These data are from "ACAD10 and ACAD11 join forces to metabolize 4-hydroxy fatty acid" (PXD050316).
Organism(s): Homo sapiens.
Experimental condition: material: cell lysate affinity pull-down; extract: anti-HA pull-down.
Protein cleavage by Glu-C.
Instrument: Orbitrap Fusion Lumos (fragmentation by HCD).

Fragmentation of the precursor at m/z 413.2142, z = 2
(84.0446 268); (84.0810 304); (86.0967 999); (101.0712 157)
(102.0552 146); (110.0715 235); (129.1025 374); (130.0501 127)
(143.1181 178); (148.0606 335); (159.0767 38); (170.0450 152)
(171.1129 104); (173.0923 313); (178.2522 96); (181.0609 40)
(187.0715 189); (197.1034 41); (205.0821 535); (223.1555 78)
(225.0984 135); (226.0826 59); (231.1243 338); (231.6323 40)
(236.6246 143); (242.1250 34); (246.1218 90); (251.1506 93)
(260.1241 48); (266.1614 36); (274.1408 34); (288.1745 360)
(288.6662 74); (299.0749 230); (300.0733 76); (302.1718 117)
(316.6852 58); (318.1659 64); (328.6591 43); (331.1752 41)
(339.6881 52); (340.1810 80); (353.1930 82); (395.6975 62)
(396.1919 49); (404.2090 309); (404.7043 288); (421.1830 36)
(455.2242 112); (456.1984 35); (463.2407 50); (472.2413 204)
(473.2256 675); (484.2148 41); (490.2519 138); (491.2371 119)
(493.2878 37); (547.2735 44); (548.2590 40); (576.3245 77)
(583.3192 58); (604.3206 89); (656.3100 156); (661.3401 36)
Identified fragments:
148.0606,y1
205.0821,y2
318.1659,y3
455.2242,y4
583.3192,y5
339.6881,b6++
130.0501,y1-H2O
187.0715,y2-H2O
340.1810,y6-H2O++
225.0984,b2-H2O
226.0826,b2-NH3
353.1930,b3-H2O
490.2519,b4-H2O
491.2371,b4-NH3
246.1218,b4-NH3++
604.3206,b5-NH3
302.1718,b5-H2O++
661.3401,b6-NH3
331.1752,b6-NH3++
101.0712,a1
404.2090,p-H2O++
404.7043,p-NH3++
143.1181,int(IG-CO)
171.1129,int(IG)
223.1555,int(HI-CO)
251.1506,int(HI)
266.1614,int(KH)
493.2878,int(NKHI)
84.0446,imm E-H2O
84.0810,imm K-NH3
86.0967,imm L/I
102.0552,imm E
110.0715,imm H
Likeliest peptide: QNKHIGE
Estimated confidence: 99%
Calculated monoisotopic mass: 824.4141 Da
Precursor mass error: -0.3 ppm
Explained intensity: 59%
Backbone bonds with an ion: 5 of 6
Protein: Glutamyl endopeptidase (sspA, P0C1U8)
Location: 172-178
Neutral mass: 824.414 Da
Order not shown by the fragments: Q1-N2